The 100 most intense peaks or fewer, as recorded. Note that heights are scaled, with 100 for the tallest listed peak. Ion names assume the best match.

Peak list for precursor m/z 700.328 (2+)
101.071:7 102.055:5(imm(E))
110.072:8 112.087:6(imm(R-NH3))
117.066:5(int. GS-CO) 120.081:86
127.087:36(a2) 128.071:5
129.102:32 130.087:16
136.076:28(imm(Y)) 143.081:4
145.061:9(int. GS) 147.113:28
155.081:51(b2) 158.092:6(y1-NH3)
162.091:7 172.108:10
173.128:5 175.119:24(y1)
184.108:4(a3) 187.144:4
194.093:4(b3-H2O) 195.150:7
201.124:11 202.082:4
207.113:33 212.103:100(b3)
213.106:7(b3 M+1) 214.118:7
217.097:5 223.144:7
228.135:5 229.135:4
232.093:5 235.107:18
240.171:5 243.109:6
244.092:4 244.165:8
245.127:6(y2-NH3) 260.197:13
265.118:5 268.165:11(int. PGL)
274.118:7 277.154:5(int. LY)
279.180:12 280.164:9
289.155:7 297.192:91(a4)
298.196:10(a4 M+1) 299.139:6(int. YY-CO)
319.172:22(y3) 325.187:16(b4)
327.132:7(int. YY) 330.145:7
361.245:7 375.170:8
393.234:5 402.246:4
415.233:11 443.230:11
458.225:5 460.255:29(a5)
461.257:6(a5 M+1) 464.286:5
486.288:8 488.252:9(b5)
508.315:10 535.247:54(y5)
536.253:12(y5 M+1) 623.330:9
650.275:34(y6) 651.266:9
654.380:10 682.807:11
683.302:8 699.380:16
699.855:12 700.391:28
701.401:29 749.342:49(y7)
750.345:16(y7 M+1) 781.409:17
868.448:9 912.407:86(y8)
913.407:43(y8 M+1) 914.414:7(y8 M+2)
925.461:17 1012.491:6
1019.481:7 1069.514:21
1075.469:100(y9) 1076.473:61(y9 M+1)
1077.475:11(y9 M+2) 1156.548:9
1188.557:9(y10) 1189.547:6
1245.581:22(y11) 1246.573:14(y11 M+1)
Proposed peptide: GPGLYYVDSEGSR, 99%
Mods: none
Chemical formula: C61H90N16O22
Explained intensity: 59%
Source protein: Proteasome subunit beta (Prosbeta5, Q9NHX7)
Protein positions: 181-193
Residues the ladder does not order: G1-P2, S9-E10, G11-S12

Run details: The biological material was derived from Drosophila melanogaster. The peptides come from proteins digested with trypsin. Peptides were fragmented with HCD and the spectra were recorded on Q Exactive.